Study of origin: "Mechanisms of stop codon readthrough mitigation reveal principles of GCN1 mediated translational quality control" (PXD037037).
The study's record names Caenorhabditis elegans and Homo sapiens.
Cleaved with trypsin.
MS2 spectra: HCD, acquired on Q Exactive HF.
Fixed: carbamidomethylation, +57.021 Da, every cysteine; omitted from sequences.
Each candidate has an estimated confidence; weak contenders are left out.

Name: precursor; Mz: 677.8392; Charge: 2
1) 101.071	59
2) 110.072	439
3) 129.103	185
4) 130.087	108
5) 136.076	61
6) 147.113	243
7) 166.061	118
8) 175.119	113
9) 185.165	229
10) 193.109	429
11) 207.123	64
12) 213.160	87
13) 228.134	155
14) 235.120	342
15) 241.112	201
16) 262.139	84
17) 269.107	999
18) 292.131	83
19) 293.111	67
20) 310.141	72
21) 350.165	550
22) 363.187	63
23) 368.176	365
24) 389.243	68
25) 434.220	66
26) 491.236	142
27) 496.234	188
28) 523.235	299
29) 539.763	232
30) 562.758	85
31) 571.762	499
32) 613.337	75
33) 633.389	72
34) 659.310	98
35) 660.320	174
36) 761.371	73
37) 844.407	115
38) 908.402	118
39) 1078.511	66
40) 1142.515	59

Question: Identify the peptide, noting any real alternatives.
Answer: IVPHM[+15.9949]TPEATDK - 0.99

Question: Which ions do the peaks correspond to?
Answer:
imm H 110.072
y(1)-H2O 129.103
y(1)-NH3 130.087
y(1) 147.113
a(2) 185.165
b(2) 213.160
y(2) 262.139
y(3) 363.187
y(4) 434.220
y(9)-CH4SO^2 491.236
y(9)^2 523.235
y(10)-CH4SO^2 539.763
y(10)-H2O^2 562.758
y(10)^2 571.762
y(6) 660.320
y(7) 761.371
y(8)-CH4SO 844.407
y(8) 908.402
y(10)-CH4SO 1078.511
y(10) 1142.515

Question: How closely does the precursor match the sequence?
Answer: The theoretical value, m/z 677.8372, yields a relative error of +2.9 ppm.

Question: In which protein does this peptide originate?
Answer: Peptidase M20 dimerisation domain-containing protein (CELE_Y71H2AM.11, Q9BL46, Caenorhabditis elegans), residues 343 to 354.

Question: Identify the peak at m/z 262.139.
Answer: The peak at m/z 262.139 is y(2): the last 2 residues (DK), charge 1+.

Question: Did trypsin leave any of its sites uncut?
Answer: It has none.